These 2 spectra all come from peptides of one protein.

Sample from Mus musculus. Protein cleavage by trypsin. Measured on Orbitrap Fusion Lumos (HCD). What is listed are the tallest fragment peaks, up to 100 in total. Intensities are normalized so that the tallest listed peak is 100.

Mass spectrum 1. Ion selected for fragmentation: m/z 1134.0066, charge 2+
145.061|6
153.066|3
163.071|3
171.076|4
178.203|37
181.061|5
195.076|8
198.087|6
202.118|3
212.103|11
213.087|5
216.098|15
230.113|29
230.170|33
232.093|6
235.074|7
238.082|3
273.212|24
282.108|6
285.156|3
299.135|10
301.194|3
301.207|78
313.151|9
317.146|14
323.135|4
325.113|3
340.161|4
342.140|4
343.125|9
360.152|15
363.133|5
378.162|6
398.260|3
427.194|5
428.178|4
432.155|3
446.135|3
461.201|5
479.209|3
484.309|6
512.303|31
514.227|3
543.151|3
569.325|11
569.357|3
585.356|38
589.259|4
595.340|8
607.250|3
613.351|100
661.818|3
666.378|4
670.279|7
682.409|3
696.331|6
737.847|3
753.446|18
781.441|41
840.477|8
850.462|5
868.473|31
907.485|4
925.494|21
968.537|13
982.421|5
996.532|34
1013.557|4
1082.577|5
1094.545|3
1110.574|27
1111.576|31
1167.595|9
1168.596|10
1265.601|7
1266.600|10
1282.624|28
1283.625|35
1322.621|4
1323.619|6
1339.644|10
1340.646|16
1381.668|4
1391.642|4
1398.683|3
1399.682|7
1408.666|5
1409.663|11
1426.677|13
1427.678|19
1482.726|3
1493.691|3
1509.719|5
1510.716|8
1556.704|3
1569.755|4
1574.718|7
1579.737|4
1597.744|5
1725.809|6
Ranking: {"(tmt)-APNTPASGANGDGSM(ox)SQTQSGS": 0.99}
Peaks accounted for: 145.06 -> y2-H2O; 163.07 -> y2; 198.09 -> internal-NT-H2O; 202.12 -> internal-QT-CO; 212.10 -> internal-PN; 216.10 -> internal-NT; 230.11 -> internal-QT; 230.17 -> intact tag; 232.09 -> y3-H2O; 235.07 -> internal-SM(ox); 273.21 -> a1; 299.14 -> internal-SQT-H2O; 301.21 -> b1; 313.15 -> internal-PNT; 317.15 -> internal-SQT; 360.15 -> y4-H2O; 363.13 -> internal-M(ox)SQ; 378.16 -> y4; 398.26 -> b2; 461.20 -> y5-H2O; 479.21 -> y5; 484.31 -> a3; 512.30 -> b3; 585.36 -> a4; 589.26 -> y6-H2O; 595.34 -> b4-H2O; 613.35 -> b4; 753.45 -> a6; 781.44 -> b6; 840.48 -> a7; 850.46 -> b7-H2O; 868.47 -> b7; 907.49 -> b8-H2O; 925.49 -> b8; 968.54 -> a9; 996.53 -> b9; 1082.58 -> a10; 1110.57 -> b10; 1111.58 -> b10 isotope; 1167.60 -> b11; 1168.60 -> b11 isotope; 1265.60 -> b12-NH3; 1266.60 -> b12-NH3 isotope; 1282.62 -> b12; 1283.63 -> b12 isotope; 1322.62 -> b13-NH3; 1339.64 -> b13; 1340.65 -> b13 isotope; 1398.68 -> a14; 1408.67 -> b14-H2O; 1426.68 -> b14; 1427.68 -> b14 isotope; 1509.72 -> b15-CH4SO; 1510.72 -> b15-CH4SO isotope

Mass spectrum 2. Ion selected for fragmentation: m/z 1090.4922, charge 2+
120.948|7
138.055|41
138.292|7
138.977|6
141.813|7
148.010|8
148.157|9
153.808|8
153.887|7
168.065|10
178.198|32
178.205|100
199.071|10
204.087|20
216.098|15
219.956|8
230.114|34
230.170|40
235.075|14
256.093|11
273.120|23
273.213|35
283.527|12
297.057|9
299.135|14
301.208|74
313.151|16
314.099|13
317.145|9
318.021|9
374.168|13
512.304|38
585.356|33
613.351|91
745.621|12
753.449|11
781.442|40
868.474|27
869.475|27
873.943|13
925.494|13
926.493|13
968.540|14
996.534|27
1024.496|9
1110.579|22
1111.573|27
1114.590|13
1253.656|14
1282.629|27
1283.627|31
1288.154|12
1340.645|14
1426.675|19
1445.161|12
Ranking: {"(tmt)-APNTPASGANGDGSM(ox)SQTQSG": 0.99}
Peaks accounted for: 216.10 -> internal-ASG; 230.17 -> intact tag; 273.12 -> y3-H2O; 273.21 -> a1; 299.14 -> internal-SQT-H2O; 301.21 -> b1; 313.15 -> internal-PNT; 317.15 -> internal-SQT; 374.17 -> y4-H2O; 512.30 -> b3; 585.36 -> a4; 613.35 -> b4; 753.45 -> a6; 781.44 -> b6; 868.47 -> b7; 869.48 -> b7 isotope; 925.49 -> b8; 926.49 -> b8 isotope; 968.54 -> a9; 996.53 -> b9; 1110.58 -> b10; 1111.57 -> b10 isotope; 1282.63 -> b12; 1283.63 -> b12 isotope; 1426.68 -> b14

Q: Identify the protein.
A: Protease 1 (P15636, Achromobacter lyticus).

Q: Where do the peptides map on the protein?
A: APNTPASGANGDGSMSQTQSG (287-307), APNTPASGANGDGSMSQTQSGS (287-308).

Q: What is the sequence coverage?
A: 22 of 653 residues; coverage 3%.